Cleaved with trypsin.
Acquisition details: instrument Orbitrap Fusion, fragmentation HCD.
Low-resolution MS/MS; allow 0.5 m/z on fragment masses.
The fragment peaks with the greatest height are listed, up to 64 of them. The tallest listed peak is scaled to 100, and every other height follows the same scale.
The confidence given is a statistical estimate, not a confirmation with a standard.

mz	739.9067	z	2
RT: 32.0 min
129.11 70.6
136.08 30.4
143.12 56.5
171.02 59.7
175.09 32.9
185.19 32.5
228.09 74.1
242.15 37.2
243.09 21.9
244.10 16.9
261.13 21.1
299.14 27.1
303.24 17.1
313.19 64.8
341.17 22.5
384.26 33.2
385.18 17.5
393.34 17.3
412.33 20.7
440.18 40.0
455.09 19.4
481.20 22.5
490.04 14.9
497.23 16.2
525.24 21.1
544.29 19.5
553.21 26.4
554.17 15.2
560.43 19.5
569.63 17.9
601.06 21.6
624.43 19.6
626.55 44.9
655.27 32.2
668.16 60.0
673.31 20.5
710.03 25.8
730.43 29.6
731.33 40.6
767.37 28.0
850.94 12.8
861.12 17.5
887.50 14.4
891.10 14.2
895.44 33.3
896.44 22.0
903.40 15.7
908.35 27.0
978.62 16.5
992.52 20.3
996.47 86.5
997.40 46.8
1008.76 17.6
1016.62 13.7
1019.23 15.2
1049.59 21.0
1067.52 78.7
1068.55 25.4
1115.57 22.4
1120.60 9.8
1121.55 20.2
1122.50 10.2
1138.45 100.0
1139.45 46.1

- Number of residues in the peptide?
  A total of 14 residues.

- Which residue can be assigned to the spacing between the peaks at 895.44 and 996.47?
  The observed gap, 101.03, agrees with the residue mass of threonine (T), 101.05.

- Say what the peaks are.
  y1+ +R = 175.09, y2+ +Q = 303.24, y3+ +H = 440.18, y4+ +I = 553.21, y5+ +D = 668.16, y6+ +V = 767.37, y7+ +Q = 895.44, y8+ +T = 996.47, y9+ +A = 1067.52, y10+ +A = 1138.45, y11++ +L = 626.55, y12++ +G = 655.27, b2+ +GI = 171.02, b3+ +G = 228.09, b4+ +L = 341.17, b5+ +A = 412.33, y10-NH3+ = 1121.55, b10-H2O+ = 908.35, a2+ = 143.12, a4+ = 313.19, a5+ = 384.26, prec-H2O++ = 731.33, y7+ isotope = 896.44, y8+ isotope = 997.40, y9+ isotope = 1068.55, y10-NH3+ isotope = 1122.50, y10+ isotope = 1139.45

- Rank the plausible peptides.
    GIGLAATQVDIHQR 99%

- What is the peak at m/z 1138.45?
  For m/z 1138.45, the assignment is y10+: the last 10 residues (AATQVDIHQR), charge 1+.

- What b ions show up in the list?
  b2, b3, b4 and b5.

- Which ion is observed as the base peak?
  Ion y10+ is the peak at m/z 1138.45: the last 10 residues (AATQVDIHQR), charge 1+.

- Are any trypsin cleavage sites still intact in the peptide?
  No.